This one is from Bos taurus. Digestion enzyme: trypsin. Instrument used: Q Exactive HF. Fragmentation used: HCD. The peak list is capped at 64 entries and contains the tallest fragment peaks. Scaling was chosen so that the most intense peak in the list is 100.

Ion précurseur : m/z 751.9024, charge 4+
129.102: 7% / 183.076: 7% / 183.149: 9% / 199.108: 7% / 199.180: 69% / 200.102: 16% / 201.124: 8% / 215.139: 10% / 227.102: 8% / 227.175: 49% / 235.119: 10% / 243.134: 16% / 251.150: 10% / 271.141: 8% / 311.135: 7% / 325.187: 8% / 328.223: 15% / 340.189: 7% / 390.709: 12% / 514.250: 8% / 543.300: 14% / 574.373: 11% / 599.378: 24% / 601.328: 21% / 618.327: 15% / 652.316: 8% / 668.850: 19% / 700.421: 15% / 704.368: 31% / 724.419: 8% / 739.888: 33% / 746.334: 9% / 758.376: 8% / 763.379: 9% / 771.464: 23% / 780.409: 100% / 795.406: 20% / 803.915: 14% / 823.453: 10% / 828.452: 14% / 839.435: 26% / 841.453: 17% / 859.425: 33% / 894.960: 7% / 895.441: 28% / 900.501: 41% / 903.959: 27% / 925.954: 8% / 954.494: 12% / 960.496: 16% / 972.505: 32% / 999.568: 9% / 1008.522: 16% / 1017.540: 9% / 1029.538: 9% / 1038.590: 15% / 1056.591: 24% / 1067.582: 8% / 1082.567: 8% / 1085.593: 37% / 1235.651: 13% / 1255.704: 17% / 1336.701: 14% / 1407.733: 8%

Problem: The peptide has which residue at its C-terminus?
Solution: Lysine (K)

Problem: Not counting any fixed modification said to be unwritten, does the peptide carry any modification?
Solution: No, none to report.

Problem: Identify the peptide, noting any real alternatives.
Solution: LITPESTVMLLEAQAATGGIIDPHRNEK
Posterior probability: 99%

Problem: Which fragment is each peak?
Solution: y6 (780.409), y6++ (390.709), y7 +D (895.441), y8 +I (1008.522), y11 +GGI (1235.651), y11++ (618.327), y12 +T (1336.701), y12++ (668.850), y13 +A (1407.733), y13++ (704.368), y14++ +A (739.888), y15++ +Q (803.915), y16++ +A (839.435), y17++ +E (903.959), y18++ +L (960.496), y20++ +ML (1082.567), b2 +LI (227.175), b3 +T (328.223), b9 (972.505), b10 +L (1085.593), y1-H2O (129.102), y6-NH3 (763.379), y15-NH3++ (795.406), y17-H2O++ (894.960), b8-H2O (823.453), b9-H2O (954.494), b10-H2O (1067.582), a2 (199.180), int. TP (199.108), int. AQ (200.102), int. TV (201.124), int. IT (215.139), int. PE (227.102), int. PH (235.119), int. LE (243.134), int. AQA (271.141), int. PESTV (514.250)
Probable second peptide in the scan: ILPHLPGLEDLGVEATPLELK (3+, m/z 752.10): b5 (574.373), y5 (599.378), y6 (700.421), y7 (771.464), y8 (900.501), y9 (999.568), y10 (1056.591), b12 (1255.704)